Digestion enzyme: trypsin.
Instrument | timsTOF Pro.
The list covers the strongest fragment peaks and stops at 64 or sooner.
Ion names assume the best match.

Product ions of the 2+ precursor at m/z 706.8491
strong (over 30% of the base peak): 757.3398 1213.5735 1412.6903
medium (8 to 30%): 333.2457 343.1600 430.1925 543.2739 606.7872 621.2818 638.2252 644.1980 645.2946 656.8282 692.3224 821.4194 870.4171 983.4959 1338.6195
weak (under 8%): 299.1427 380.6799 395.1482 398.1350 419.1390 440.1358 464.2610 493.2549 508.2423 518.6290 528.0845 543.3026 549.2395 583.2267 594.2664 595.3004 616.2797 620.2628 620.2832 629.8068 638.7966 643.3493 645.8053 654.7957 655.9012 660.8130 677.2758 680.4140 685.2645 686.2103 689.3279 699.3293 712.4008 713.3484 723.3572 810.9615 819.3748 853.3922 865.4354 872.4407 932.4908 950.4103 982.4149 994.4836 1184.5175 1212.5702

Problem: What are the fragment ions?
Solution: internal-NDI at 343.16, b4 at 430.19, b5 at 543.27, y4 at 549.24, y10(2+) at 606.79, y5 at 620.28, y6 at 757.34, y7-NH3 at 853.39, y7 at 870.42, y8 at 983.50, y10 at 1212.57, precursor at 1412.69

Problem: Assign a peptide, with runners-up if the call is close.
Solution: TVNDIIHAENMR (near certain, 99%)

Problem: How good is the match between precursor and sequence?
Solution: Since the calculated m/z is 706.8512, the error works out to -2.9 ppm.